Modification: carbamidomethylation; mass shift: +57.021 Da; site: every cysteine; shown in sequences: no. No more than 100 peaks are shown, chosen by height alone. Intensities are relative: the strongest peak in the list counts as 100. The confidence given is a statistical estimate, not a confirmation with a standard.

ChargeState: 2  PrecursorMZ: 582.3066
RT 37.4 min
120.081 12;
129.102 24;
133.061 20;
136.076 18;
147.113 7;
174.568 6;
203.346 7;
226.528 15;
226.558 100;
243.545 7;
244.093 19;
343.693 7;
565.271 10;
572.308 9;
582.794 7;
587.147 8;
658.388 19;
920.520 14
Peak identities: y1 +K 147.113, y6 658.388, y8 +YV 920.520, b2 +DQ 244.093, y1-H2O 129.102, imm Y 136.076
First choice: DQYVNNVALK
Chance of being right: 90%
Mods: none
Elemental formula: C51H82N14O17
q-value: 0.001
Source protein: Piwi domain-containing protein (FOMPIDRAFT_1026829, S8EPA5)
Protein positions: 376-385
Stretches of unproven order: D1-Q2, Y3-V4, N5-L9

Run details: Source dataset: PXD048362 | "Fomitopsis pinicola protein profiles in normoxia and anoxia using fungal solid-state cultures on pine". The sample is from Fomitopsis pinicola. Digest: trypsin. The measurements were made on Orbitrap Exploris 480.